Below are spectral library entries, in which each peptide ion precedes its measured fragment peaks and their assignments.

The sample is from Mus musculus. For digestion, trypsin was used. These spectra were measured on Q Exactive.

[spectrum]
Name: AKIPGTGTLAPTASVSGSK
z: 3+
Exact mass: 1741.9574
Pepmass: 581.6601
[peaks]
129.102; 3 (y(1)-H2O)
171.113; 1 (int(PT-CO))
199.108; 1 (int(PT))
200.139; 2 (b(2))
270.182; 1
291.165; 2 (y(3))
295.213; 1 (b(3)-H2O)
313.151; 2 (int(PGTG))
313.222; 3 (b(3))
339.166; 2
354.705; 2 (b(8)-H2O++)
357.178; 2 (int(PTAS))
378.200; 10 (y(4))
396.187; 6
397.250; 1
406.256; 2
414.198; 3 (int(PGTGT))
417.222; 15 (y(9)++)
438.237; 1
477.265; 5 (y(5))
481.278; 1
499.288; 3
509.269; 6
527.279; 5
562.300; 2
564.300; 15 (y(6))
570.322; 4
594.365; 1
598.319; 7
613.336; 2
617.329; 1 (y(7)-H2O)
625.365; 2 (b(7))
635.337; 28 (y(7))
640.356; 1
647.341; 1
669.348; 2
683.374; 5
690.392; 3
705.346; 1
708.402; 14 (b(8)-H2O)
718.376; 5 (y(8)-H2O)
726.415; 20 (b(8))
736.385; 43 (y(8))
746.368; 17
779.443; 3
796.453; 3
797.447; 9
815.425; 20 (y(9)-H2O)
821.492; 9 (b(9)-H2O)
833.437; 100 (y(9))
839.500; 15 (b(9))
849.478; 3
867.493; 6
886.459; 4 (y(10)-H2O)
892.528; 8 (b(10)-H2O)
904.477; 13 (y(10))
910.538; 6 (b(10))
1516.625; 3
Confidence in the match: very high, 99%